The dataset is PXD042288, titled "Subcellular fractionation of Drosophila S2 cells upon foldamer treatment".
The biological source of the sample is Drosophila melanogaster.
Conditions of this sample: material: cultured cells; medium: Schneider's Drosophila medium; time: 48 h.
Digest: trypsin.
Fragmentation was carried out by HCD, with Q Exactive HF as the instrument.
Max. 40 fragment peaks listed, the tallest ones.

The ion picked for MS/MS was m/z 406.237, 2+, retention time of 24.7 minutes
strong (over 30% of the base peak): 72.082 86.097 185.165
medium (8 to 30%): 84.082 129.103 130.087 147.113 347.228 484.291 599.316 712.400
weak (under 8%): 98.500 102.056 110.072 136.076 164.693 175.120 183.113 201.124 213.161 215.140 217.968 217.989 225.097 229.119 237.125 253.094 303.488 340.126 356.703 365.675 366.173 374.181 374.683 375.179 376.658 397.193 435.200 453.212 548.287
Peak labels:
mz,ion
147.113,y1 +K
347.228,y3 +SL
484.291,y4 +H
599.316,y5 +D
712.400,y6 +L
356.703,y6++
213.161,b2 +VL
129.103,y1-H2O
130.087,y1-NH3
185.165,a2
183.113,internal SL-H2O
201.124,internal SL
225.097,internal HS
229.119,internal LD
253.094,internal DH
340.126,internal DHS
453.212,internal LDHS
72.082,imm V
84.082,imm K-NH3
86.097,imm L/I
110.072,imm H
Top hit: VLDHSLK
Chance of being right: 0.99
Intensity explained: 81%
Cleavages seen: 5 of 6
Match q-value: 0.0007
Neutral mass: 810.459 Da
Residues whose order the peaks leave open: S5-L6